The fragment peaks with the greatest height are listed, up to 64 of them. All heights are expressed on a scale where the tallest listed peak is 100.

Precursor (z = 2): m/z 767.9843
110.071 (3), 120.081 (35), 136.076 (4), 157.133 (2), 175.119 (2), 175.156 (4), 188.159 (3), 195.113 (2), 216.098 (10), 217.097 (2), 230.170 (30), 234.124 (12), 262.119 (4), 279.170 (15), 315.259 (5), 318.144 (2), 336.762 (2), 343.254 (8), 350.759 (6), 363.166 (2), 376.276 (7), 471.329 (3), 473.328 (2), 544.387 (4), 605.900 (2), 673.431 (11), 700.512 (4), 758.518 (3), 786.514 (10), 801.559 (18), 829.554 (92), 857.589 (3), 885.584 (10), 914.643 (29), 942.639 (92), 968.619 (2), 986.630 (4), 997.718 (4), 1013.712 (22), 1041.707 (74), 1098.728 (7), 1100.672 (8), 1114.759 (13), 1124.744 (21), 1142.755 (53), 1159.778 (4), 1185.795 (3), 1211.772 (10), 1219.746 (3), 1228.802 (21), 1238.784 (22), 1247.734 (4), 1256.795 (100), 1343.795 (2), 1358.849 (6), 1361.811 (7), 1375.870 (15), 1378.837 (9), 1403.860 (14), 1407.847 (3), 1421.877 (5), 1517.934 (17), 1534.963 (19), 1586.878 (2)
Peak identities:
* 279.170 = y(2)
* 343.254 = b(1)
* 700.512 = b(2)
* 829.554 = b(3)
* 942.639 = b(4)
* 1041.707 = b(5)
* 1142.755 = b(6)
* 1256.795 = b(7)
* 1403.860 = b(8)
* 1124.744 = b(6)-H2O
* 1238.784 = b(7)-H2O
* 315.259 = a(1)
* 801.559 = a(3)
* 914.643 = a(4)
* 1013.712 = a(5)
* 1114.759 = a(6)
* 1228.802 = a(7)
* 1375.870 = a(8)
* 1534.963 = parent
* 216.098 = int TN
* 234.124 = int NF-CO
* 262.119 = int NF
* 363.166 = int TNF
* 120.081 = immonium F
* 230.170 = intact tag
Peptide candidates: {"(tmt)-LK(tmt)EIVTNFL": "99%"}
Modified residues: a TMT 6/10/11-plex tag on the N-terminus and a TMT 6/10/11-plex tag on K2
Formula: C67[13C]8H125N13[15N]2O18
Calculated mass: 1533.9536 Da
Bond coverage: 8 of 8
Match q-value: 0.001
Organism: Homo sapiens
Observed mass: 1533.954 Da
Peptide ends: one end was not made by the enzyme
Order not fixed by the main ion series: none

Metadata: The sample under study is from Homo sapiens. The sample: material: esophageal biopsy; multiplexed: Barrett's esophagus, paired adjacent normal and non-Barrett's control biopsies. Digestion enzyme: trypsin. The spectra were recorded on Q Exactive HF-X. Where isotope peaks gave a fragment's charge, it was converted to its singly charged m/z.